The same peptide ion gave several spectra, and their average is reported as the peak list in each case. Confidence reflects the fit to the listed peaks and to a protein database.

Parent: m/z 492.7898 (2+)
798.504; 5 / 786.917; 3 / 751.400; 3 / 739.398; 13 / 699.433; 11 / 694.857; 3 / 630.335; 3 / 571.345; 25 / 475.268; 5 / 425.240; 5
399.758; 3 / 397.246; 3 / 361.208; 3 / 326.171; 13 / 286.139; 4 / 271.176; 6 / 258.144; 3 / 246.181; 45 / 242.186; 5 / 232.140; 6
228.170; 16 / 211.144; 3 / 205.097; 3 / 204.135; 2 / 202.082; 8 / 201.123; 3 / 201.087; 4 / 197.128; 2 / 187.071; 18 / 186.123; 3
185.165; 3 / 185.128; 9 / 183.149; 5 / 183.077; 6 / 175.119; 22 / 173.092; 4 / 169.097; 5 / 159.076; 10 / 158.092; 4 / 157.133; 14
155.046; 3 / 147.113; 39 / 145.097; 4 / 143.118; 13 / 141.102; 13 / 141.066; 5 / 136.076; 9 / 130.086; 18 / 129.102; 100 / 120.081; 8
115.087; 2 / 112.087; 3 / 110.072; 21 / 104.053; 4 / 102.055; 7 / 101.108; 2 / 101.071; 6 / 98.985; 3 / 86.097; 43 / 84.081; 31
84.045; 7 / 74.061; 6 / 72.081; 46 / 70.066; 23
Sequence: GEVKPLDVK
Confidence: 99%
Mods: none; Chemical formula: C44H77N11O14; Calculated mass: 983.5651 Da; Protein match: Co-chaperonin GroES (groES, P0A6F9)
Fragment annotation:
- 70.066: P immonium
- 72.081: V immonium
- 84.045: E-H2O immonium
- 84.081: K-NH3 immonium
- 86.097: L/I immonium
- 101.108: K immonium
- 102.055: E immonium
- 129.102: y1-H2O
- 130.086: y1-NH3
- 147.113: y1
- 159.076: a2
- 183.149: PL-CO internal
- 187.071: b2
- 211.144: PL internal
- 228.170: y2-H2O
- 246.181: y2
- 258.144: a3
- 286.139: b3
- 326.171: PLD internal
- 361.208: y3
- 399.758: y7^2+
- 425.240: PLDV internal
- 571.345: y5
- 699.433: y6
- 739.398: b7
- 798.504: y7

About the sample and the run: The specimen is from Escherichia coli. Method used for fragmentation: HCD.